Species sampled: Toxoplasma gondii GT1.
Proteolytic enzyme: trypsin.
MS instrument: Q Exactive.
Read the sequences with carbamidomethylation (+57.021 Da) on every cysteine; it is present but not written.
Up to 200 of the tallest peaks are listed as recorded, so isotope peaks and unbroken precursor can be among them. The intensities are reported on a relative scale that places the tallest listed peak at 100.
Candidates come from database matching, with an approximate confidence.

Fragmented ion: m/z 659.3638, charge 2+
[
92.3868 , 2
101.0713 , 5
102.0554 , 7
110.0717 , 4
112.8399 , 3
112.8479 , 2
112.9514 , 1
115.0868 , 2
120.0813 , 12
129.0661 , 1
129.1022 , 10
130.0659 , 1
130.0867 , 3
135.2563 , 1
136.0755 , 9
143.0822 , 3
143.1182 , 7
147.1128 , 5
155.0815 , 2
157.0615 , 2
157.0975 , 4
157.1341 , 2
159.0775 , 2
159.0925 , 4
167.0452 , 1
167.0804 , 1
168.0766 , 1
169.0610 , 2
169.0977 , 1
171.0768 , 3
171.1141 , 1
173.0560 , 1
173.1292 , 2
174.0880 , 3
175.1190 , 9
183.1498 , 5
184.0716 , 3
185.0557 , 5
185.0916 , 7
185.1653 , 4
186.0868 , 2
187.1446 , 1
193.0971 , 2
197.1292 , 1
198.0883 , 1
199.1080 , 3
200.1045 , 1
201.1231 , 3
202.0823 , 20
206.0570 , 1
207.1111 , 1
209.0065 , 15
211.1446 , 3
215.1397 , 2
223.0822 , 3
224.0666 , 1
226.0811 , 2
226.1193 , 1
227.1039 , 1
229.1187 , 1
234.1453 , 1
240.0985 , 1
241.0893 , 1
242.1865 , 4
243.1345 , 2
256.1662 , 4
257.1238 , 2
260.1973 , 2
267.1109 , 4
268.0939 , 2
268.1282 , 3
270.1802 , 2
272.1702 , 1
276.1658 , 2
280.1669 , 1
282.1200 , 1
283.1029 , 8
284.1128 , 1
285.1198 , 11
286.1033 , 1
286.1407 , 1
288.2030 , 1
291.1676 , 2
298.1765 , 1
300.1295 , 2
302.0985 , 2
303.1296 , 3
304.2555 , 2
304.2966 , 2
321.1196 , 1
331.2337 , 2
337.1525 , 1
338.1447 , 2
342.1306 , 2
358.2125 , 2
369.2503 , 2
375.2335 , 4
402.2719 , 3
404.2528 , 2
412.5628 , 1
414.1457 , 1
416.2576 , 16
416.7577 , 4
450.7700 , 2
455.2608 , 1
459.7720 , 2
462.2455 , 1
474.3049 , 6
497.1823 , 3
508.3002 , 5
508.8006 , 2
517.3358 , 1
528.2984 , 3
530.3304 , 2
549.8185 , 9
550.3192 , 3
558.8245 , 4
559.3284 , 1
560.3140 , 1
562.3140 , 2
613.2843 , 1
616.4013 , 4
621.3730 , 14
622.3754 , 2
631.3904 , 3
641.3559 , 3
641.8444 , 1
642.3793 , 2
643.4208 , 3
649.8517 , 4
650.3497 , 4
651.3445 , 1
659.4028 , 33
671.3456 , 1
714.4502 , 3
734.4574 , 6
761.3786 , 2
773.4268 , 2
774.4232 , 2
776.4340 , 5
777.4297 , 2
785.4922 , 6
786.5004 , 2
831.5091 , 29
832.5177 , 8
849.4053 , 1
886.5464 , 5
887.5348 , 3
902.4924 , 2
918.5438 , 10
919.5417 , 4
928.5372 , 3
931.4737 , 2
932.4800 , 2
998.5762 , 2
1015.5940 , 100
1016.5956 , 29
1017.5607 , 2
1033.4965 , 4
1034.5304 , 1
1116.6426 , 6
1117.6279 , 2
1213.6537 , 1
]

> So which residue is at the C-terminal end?
It is arginine (R).

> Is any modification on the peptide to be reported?
Modifications to report: none.

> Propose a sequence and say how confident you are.
NSTPSPLFVVTR
Certainty: very strong
Could also be: -

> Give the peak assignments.
1015.5940 -> y9 | 831.5091 -> y7 | 1016.5956 -> y9 M+1 | 202.0823 -> b2 | 416.2576 -> y7 2+ | 621.3730 -> y5 | 120.0813 -> imm. F | 285.1198 -> b3-H2O | 918.5438 -> y8 | 175.1190 -> y1 | 549.8185 -> y10-H2O 2+ | 832.5177 -> y7 M+1 | 185.0916 -> int. PS | 474.3049 -> y4 | 1116.6426 -> y10 | 734.4574 -> y6 | 185.0557 -> b2-NH3 | 508.3002 -> y9 2+ | 183.1498 -> int. PL-CO | 157.0975 -> int. PS-CO | 416.7577 -> y7 2+ M+1 | 375.2335 -> y3 | 919.5417 -> y8 M+1 | 558.8245 -> y10 2+ | 268.1282 -> int. STP-H2O | 303.1296 -> b3 | 550.3192 -> y10-H2O 2+ M+1 | 174.0880 -> a2 | 199.1080 -> int. TP | 184.0716 -> b2-H2O | 201.1231 -> int. VT | 211.1446 -> int. PL | 459.7720 -> y8 2+ | 173.1292 -> int. VT-CO | 998.5762 -> y9-NH3 | 508.8006 -> y9 2+ M+1 | 622.3754 -> y5 M+1 | 450.7700 -> y8-H2O 2+ | 358.2125 -> y3-NH3 | 276.1658 -> y2 | 167.0804 -> int. PS-H2O | 286.1033 -> b3-NH3 | 171.1141 -> int. TP-CO | 280.1669 -> int. SPL-H2O | 559.3284 -> y10 2+ M+1 | 286.1407 -> int. STP | 298.1765 -> int. SPL

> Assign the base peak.
Identity of m/z 1015.5940: y9 - the last 9 residues (PSPLFVVTR), charge 1+.

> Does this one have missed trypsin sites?
No site was missed.

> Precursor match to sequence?
Referenced to the computed m/z of 659.3617, the error is +3.2 ppm.